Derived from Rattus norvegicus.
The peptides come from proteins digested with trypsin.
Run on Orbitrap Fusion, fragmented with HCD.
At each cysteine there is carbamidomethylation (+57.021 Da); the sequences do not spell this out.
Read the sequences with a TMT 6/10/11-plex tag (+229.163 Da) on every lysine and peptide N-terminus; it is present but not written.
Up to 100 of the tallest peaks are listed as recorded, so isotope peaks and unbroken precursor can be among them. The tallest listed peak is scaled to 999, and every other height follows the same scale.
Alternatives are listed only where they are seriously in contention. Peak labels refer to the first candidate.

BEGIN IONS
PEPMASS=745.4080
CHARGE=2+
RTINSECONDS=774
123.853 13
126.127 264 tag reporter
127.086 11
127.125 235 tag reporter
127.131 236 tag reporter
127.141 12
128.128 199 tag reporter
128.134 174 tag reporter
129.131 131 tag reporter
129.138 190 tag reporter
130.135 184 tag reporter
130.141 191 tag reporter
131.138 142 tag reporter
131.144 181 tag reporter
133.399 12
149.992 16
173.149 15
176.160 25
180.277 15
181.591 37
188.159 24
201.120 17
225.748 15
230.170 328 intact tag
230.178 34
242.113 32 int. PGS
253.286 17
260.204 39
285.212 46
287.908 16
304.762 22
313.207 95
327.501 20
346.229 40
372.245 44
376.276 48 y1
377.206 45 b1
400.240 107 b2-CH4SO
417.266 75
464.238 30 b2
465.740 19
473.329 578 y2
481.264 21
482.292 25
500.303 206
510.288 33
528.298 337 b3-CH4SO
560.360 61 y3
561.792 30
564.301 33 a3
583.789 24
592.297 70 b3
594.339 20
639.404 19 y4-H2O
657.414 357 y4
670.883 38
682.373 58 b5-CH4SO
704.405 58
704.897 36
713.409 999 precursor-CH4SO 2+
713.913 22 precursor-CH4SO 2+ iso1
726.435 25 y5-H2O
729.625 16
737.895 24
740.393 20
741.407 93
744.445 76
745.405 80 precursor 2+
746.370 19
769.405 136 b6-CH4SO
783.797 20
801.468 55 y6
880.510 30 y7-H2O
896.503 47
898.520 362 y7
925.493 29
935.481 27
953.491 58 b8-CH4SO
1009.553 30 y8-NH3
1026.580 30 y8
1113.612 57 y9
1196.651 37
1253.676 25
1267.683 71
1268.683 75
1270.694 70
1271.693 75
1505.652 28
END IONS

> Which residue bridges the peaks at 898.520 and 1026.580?
A gap of 128.060 fits glutamine (Q), residue mass 128.059.

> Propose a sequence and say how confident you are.
M(ox)SQPGSPSPK [very high]